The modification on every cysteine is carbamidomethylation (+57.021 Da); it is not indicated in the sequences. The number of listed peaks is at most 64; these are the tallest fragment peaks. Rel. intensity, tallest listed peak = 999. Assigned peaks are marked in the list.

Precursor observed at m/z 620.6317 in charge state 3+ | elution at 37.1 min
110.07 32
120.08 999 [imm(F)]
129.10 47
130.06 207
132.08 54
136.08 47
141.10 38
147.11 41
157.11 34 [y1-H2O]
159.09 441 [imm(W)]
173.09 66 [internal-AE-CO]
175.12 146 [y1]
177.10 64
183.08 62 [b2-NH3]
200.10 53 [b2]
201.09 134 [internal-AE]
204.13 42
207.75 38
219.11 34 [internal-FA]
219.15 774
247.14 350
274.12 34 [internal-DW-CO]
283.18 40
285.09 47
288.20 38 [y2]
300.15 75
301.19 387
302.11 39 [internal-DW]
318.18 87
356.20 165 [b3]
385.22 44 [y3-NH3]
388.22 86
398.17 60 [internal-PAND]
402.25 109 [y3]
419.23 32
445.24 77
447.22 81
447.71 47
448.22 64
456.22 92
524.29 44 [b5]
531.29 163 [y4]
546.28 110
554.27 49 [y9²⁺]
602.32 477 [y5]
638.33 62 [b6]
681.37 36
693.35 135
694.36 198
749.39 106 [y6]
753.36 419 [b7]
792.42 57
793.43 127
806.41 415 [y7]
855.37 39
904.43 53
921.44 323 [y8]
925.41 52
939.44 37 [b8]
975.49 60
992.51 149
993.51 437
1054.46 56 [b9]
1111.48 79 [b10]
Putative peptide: AQRPANDWDGFAENLR - confident, 99%
Chemical formula: C80H118N26O26
Theoretical neutral mass: 1858.8711 Da
Intensity explained: 52%
Bond coverage: 13 of 15
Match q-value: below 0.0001
Observed mass: 1858.873 Da

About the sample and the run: The sample was digested using trypsin. The mass spectrometer used was Q Exactive, with HCD as the fragmentation method.